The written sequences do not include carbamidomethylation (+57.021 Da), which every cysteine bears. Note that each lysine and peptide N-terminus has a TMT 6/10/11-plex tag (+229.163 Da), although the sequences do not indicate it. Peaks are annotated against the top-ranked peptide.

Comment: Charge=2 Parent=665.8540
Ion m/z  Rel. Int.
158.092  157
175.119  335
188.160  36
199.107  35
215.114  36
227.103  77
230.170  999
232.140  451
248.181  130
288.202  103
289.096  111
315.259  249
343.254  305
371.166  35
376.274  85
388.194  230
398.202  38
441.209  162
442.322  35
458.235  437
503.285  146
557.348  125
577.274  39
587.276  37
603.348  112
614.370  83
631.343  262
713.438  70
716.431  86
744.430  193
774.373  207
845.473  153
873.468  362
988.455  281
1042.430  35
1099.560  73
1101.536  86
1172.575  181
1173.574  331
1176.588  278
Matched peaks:
y1 175.119
y2 232.140
y4 458.235
y5 587.276
y8 988.455
b1 343.254
b2 503.285
b3 631.343
b4 744.430
b5 873.468
b7 1099.560
y1-17 158.092
y2-17 215.114
y4-17 441.209
a1 315.259
a3 603.348
a4 716.431
a5 845.473
int. EP-28 199.107
int. EP 227.103
int. CQ 289.096
whole tag 230.170
Peptide: ICQLEPEGR
ID confidence: high
Elemental formula: C53[13C]4H96N15[15N]O18S | Calculated mass: 1329.6914 Da | Precursor mass error: +1.6 ppm | Intensity explained: 70% | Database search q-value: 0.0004 | Precursor neutral mass: 1329.693 Da | Residues whose order the peaks leave open: P6-E7

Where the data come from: The sample is from Homo sapiens. Sample conditions: material: lung tissue; clinical group: never-smoker lung adenocarcinoma without EGFR or ALK alteration; extract: tryptic peptides, high-pH reversed-phase fraction, global proteome; fraction: 8. The protease used was trypsin. Instrument: Q Exactive, HCD.